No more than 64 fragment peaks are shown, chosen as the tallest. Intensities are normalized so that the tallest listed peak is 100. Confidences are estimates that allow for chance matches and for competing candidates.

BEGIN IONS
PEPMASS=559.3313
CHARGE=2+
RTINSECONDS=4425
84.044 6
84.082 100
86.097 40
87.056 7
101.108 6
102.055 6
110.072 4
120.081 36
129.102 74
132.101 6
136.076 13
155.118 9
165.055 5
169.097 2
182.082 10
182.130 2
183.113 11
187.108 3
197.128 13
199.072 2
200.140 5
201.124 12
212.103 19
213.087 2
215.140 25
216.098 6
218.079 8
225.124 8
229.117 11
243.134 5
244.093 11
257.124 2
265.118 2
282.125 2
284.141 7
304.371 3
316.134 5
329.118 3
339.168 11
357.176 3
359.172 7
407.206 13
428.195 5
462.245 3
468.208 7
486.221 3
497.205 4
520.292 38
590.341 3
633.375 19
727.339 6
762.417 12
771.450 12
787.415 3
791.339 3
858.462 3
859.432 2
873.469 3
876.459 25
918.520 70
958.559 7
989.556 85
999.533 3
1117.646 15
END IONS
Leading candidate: KAFSRPWLL, near certain, 99%
Elemental formula: C55H84N14O11
Theoretical neutral mass: 1116.6444 Da
Mass error: +3.3 ppm
Intensity explained: 46%
Bond coverage: 6 of 8
Annotated peaks:
84.082 immonium K-NH3
86.097 immonium L/I
101.108 a1+
120.081 immonium F
132.101 y1+
182.130 b2-H2O+
183.113 b2-NH3+
200.140 b2+
462.245 AFSR internal
590.341 b5+
771.450 y6+
873.469 b7+
918.520 y7+
989.556 y8+
1117.646 prec+

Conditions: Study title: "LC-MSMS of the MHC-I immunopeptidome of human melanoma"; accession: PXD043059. Source organism: Homo sapiens. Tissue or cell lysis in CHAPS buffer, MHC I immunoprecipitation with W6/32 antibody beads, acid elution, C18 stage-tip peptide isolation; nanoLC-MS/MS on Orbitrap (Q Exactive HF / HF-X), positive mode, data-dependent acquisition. Conditions of this sample: extract: MHC class I immunoprecipitated peptides. Protease treatment was omitted before the peptides were measured.